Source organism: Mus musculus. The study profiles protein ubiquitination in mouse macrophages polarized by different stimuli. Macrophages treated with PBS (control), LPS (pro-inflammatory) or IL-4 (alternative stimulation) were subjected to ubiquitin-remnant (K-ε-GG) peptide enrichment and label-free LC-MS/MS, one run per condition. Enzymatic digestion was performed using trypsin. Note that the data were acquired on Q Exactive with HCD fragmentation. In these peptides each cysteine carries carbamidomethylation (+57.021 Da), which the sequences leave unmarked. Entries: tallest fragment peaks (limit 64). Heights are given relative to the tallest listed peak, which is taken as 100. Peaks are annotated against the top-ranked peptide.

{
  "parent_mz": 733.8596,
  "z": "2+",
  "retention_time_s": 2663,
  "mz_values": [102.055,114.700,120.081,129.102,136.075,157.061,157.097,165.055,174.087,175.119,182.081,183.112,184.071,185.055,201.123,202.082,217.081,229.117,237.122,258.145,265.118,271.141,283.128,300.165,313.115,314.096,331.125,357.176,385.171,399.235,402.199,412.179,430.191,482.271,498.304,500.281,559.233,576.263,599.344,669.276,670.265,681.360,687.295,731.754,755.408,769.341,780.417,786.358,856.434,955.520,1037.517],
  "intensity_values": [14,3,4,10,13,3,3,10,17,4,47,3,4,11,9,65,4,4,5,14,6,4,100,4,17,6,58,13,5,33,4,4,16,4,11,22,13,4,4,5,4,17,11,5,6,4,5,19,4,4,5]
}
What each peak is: 182.08 [y1] | 283.13 [y2] | 681.36 [y5] | 780.42 [y6] | 1037.52 [y8] | 202.08 [b2] | 331.13 [b3] | 430.19 [b4] | 559.23 [b5] | 687.30 [b6] | 786.36 [b7] | 265.12 [y2-H2O] | 184.07 [b2-H2O] | 185.06 [b2-NH3] | 313.12 [b3-H2O] | 314.10 [b3-NH3] | 412.18 [b4-H2O] | 669.28 [b6-H2O] | 670.27 [b6-NH3] | 769.34 [b7-NH3] | 174.09 [a2] | 402.20 [a4] | 129.10 [int(GV-CO)] | 157.10 [int(GV)] | 183.11 [int(VT-H2O)] | 201.12 [int(VT)] | 217.08 [int(SE)] | 229.12 [int(EV)] | 258.15 [int(GVT)] | 300.17 [int(K[GG]G)] | 357.18 [int(VEQ)] | 399.24 [int(VK[GG]G)] | 498.30 [int(VK[GG]GV)] | 500.28 [int(K[GG]GVT)] | 102.06 [immonium E] | 136.08 [immonium Y]
Sequence: NSEVEQVK[GG]GVTY
P(correct): 99%
Modifications: a diglycine remnant of ubiquitin on K8; Calculated monoisotopic mass: 1465.7049 Da; Intensity explained: 90%; Bonds covered: 8 of 11; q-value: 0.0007